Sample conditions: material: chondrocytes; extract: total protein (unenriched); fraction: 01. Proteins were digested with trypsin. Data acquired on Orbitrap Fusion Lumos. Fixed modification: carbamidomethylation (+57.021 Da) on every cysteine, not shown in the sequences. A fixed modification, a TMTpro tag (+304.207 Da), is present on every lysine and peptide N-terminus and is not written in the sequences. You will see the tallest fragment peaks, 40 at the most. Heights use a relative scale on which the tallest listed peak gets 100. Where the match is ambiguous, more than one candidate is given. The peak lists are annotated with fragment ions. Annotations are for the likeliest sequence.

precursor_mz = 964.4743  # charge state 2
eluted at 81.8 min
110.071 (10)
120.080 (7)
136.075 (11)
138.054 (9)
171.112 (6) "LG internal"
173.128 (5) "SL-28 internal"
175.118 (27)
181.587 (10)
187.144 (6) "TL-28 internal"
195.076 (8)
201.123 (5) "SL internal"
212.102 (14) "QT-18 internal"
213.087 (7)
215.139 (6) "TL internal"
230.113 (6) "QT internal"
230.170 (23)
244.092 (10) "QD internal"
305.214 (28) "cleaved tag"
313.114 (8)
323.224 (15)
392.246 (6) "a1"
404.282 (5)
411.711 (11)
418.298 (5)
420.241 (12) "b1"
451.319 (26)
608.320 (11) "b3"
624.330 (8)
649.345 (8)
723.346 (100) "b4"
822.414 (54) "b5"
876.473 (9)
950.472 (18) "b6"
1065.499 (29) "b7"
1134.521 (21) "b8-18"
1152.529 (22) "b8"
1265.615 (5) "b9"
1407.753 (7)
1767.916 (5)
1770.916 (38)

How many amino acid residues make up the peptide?
The peptide has 16 residues.

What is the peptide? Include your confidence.
1. DSTDVQDSLQTLGSAS, 99%

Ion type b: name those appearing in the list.
b1, b3, b4, b5, b6, b7, b8 and b9.

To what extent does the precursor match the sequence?
The theoretical value, m/z 964.4744, yields a relative error of -0.1 ppm.